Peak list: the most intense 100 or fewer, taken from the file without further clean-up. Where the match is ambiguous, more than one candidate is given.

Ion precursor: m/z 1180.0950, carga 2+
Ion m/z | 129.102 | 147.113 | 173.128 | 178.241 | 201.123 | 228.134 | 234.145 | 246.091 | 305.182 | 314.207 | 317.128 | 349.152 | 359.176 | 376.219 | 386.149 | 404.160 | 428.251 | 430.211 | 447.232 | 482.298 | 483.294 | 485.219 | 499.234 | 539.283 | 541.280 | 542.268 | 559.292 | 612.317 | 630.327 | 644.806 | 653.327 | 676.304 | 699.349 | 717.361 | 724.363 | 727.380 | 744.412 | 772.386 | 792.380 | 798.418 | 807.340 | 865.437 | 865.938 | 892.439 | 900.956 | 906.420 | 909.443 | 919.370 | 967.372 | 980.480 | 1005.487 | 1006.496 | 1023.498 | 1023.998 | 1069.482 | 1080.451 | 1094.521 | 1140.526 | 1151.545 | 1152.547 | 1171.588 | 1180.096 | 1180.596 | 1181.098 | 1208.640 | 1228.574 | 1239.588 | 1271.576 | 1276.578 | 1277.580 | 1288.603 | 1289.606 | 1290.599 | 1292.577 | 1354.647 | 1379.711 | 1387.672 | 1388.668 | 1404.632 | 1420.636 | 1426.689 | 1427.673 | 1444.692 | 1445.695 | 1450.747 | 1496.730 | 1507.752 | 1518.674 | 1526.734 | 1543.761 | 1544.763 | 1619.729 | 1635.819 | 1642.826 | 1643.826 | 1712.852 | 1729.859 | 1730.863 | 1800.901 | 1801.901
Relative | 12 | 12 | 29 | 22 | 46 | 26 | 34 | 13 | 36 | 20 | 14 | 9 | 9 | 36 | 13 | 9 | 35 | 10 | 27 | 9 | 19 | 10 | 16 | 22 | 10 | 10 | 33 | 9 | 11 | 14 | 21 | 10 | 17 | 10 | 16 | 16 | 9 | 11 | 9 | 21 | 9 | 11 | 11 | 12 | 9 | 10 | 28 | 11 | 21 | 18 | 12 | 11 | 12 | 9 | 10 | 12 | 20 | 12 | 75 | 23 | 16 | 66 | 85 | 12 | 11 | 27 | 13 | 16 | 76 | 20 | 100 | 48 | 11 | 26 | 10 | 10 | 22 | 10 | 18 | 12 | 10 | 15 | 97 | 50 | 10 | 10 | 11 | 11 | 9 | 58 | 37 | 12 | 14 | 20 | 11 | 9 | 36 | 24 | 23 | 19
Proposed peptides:
  SIINMASVVGVHGNAGQANYAASK (confident)
Modifications: none | Molecular formula: C100H163N31O33S | Calculated monoisotopic mass: 2358.1750 Da | Precursor error: +0.2 ppm | Intensity explained: 76% | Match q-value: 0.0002 | From protein: 3-oxoacyl-[acyl-carrier-protein] reductase (fabG, A0A2M8M3H7) | Organism: Prevotella intermedia | Measured neutral mass: 2358.175 Da | Cleavage: one end was not made by the enzyme | Residues whose order the peaks leave open: S1-I2, G16-Q17
Fragment matches: 1288.603 y13, 1444.692 y15, 1180.596 p²⁺ 13C, 1151.545 y12, 1180.096 p²⁺, 1543.761 y16, 1445.695 y15 13C, 1289.606 y13 13C, 201.123 b2, 1544.763 y16 13C, 1729.859 y18, 305.182 y3, 376.219 y4, 428.251 b4, 234.145 y2, 559.292 b5, 173.128 a2, 909.443 y9, 228.134 internal IN, 1730.863 y18 13C, 1152.547 y12 13C, 1800.901 y19, 1387.672 y14, 539.283 y5, 653.327 y6, 798.418 b8-H2O, 1094.521 y11, 1642.826 y17, 314.207 b3, 1801.901 y19 13C, 980.480 y10, 699.349 b7-H2O, 724.363 y7, 1271.576 y13-NH3, 1171.588 p-NH3²⁺, 1427.673 y15-NH3, 1635.819 b17, 644.806 y13²⁺, 317.128 internal NMA, 246.091 internal NM, 892.439 y19-NH3²⁺, 129.102 y1-H2O, 1181.098 p²⁺ 13C2, 147.113 y1, 1023.498 y21²⁺, 865.437 y18²⁺, 772.386 y16²⁺, 1208.640 b12, 865.938 y18²⁺ 13C, 630.327 b6, 1643.826 y17 13C, 1290.599 y13 13C2, 1426.689 y15-H2O, 717.361 b7, 430.211 internal INMA, 1379.711 b14, 1388.668 y14 13C, 541.280 b5-H2O, 542.268 b5-NH3, 1450.747 b15, 900.956 y19²⁺, 1023.998 y21²⁺ 13C, 1526.734 y16-NH3, 612.317 b6-H2O, 359.176 internal INM, 404.160 internal NMAS, 349.152 internal ANY

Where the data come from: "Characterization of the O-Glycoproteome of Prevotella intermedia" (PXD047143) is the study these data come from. The sample derives from Prevotella intermedia ATCC 25611 = DSM 20706. Recorded for this sample: strain: ATCC 25611. The peptides result from digestion with trypsin. How were the spectra acquired? On Orbitrap Fusion Lumos, using HCD.